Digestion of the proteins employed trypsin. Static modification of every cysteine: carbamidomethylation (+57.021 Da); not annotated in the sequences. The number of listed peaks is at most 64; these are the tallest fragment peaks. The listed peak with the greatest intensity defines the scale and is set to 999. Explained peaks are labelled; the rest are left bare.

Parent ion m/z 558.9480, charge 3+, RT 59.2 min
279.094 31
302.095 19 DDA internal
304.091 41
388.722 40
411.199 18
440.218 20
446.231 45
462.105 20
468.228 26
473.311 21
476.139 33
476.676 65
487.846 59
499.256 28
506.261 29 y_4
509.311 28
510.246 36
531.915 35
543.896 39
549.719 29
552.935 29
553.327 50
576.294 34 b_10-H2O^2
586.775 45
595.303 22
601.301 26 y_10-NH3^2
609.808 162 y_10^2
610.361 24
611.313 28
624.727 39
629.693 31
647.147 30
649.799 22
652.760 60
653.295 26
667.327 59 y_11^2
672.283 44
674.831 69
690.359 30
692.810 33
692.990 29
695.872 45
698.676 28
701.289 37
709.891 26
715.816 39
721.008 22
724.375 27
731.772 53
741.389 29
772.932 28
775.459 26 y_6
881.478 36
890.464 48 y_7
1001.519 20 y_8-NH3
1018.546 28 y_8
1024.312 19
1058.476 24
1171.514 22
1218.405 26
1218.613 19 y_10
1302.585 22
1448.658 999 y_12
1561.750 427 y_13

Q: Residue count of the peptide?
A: It contains 14 residues.

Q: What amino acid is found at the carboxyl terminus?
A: Lysine (K)

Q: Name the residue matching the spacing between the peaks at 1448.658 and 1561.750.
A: The spacing comes out at 113.092. That corresponds to leucine or isoleucine (L/I), residue mass 113.084.

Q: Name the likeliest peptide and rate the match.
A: IIDDAEQDLRDLMK, probability 0.99

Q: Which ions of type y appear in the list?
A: y4, y6, y7, y8, y10, y11, y12 and y13.

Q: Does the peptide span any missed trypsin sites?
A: 1 in total, after R10.

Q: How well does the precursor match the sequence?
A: Calculated m/z: 558.9504; error: -4.3 ppm.